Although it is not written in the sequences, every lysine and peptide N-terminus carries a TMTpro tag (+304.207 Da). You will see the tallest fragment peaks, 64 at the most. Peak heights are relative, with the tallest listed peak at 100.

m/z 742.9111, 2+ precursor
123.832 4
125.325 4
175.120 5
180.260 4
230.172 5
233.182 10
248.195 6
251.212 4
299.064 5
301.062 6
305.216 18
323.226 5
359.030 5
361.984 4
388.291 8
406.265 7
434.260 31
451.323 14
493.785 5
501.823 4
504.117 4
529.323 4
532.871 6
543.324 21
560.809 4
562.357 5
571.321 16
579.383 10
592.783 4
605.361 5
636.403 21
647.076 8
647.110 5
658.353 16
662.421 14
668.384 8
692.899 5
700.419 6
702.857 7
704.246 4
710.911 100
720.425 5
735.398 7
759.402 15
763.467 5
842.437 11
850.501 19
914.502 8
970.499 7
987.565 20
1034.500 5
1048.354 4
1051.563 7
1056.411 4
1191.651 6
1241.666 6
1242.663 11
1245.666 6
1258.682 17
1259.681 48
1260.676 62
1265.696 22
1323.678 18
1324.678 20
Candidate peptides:
1. EHSTM(ox)QK, 99%
Intensity explained: 46%; Cleavages seen: 6 of 6; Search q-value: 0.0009; Protein match: 1-phosphatidylinositol 4,5-bisphosphate phosphodiesterase (Plcb4, Q91UZ1); Taxon: Mus musculus
Annotated peaks:
  710.911 parent-CH4SO++
  434.260 b1+
  543.324 a2+
  987.565 y6-CH4SO+
  850.501 y5-CH4SO+
  305.216 tag ion
  658.353 b3+
  571.321 b2+
  759.402 b4+
  662.421 y3-CH4SO+
  451.323 y1+
  842.437 b5-CH4SO+
  579.383 y2+
  914.502 y5+
  970.499 b6-CH4SO+
  1051.563 y6+
  406.265 a1+
  763.467 y4-CH4SO+
  1034.500 b6+
  562.357 y2-NH3+

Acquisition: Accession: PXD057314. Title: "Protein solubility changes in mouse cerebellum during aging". The sample was obtained from Mus musculus. Conditions of this sample: run type: fraction series; material: cerebellum; fraction: 64. Enzyme used for proteolysis: trypsin. Spectra were recorded on Orbitrap Exploris 480 using HCD fragmentation.